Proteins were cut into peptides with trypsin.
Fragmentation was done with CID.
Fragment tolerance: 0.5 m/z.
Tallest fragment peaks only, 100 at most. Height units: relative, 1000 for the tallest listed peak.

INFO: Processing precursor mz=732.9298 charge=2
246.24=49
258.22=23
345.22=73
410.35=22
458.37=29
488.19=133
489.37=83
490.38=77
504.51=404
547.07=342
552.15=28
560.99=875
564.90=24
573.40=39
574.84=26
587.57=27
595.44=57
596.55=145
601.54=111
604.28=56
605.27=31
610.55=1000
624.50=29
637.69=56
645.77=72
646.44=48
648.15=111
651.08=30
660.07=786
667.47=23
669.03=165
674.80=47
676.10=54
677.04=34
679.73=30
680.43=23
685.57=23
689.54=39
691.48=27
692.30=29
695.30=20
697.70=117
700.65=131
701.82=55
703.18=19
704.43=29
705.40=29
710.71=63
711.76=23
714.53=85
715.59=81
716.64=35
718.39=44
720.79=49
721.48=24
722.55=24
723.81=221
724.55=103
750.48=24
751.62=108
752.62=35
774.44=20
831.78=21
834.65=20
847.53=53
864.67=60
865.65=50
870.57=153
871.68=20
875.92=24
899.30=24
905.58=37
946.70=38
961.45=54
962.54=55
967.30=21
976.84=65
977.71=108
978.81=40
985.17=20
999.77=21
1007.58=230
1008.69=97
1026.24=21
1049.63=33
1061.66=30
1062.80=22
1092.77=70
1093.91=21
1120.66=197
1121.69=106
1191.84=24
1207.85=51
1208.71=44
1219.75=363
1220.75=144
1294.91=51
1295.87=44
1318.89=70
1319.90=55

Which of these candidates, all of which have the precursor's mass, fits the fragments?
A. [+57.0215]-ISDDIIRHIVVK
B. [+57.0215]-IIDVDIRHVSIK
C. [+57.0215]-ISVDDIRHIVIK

A, which is [+57.0215]-ISDDIIRHIVVK. Matched b and y fragment ions: 27 for A, 5 for B and 9 for C.

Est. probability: 0.90
Labelled peaks: y2+ +VK 246.24 | y4+ +IV 458.37 | y5+ +H 595.44 | y6+ +R 751.62 | y7+ +I 864.67 | y8+ +I 977.71 | y9+ +D 1092.77 | y9++ 547.07 | y10+ +D 1207.85 | y11+ +S 1294.91 | y11++ 648.15 | b2+ +[+57.0215]-IS 258.22 | b4+ +DD 488.19 | b6+ +II 714.53 | b7+ +R 870.57 | b8+ +H 1007.58 | b8++ 504.51 | b9+ +I 1120.66 | b9++ 560.99 | b10+ +V 1219.75 | b10++ 610.55 | b11+ +V 1318.89 | b11++ 660.07 | a5+ 573.40 | parent-H2O++ 723.81 | y6+ iso1 752.62 | b7+ iso1 871.68 | y8+ iso1 978.81 | b8+ iso1 1008.69 | y9+ iso1 1093.91 | b9+ iso1 1121.69 | y10+ iso1 1208.71 | b10+ iso1 1220.75 | y11+ iso1 1295.87 | b11+ iso1 1319.90